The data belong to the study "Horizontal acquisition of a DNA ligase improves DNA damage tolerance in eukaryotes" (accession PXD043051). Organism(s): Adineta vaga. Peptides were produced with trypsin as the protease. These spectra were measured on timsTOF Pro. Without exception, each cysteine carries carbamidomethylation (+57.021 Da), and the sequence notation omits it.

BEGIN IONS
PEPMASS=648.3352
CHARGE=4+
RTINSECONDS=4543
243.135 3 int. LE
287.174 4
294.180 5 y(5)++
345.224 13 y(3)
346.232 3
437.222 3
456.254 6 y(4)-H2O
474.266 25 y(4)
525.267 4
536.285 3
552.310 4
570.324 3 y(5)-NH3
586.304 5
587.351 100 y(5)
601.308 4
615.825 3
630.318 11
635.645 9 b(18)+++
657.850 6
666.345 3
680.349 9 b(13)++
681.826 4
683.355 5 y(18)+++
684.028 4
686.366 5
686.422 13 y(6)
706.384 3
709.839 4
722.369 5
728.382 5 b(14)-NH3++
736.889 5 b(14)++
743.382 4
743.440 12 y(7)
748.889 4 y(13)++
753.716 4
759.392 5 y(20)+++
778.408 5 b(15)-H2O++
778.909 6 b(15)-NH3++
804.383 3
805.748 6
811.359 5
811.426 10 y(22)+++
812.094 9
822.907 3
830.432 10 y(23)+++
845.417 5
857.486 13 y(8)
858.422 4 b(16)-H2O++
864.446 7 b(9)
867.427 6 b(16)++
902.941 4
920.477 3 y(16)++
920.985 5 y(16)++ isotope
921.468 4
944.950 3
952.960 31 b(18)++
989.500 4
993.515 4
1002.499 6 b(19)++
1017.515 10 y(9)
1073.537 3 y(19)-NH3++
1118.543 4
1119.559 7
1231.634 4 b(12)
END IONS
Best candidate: TGGVLDAHLVMHQLTCNGVLEGIR (confidence 0.99)
Modified residues: only the fixed ones
Molecular formula: C110H184N34O34S2
Calculated mass: 2589.3156 Da
Intensity explained: 70%
Observed mass: 2589.312 Da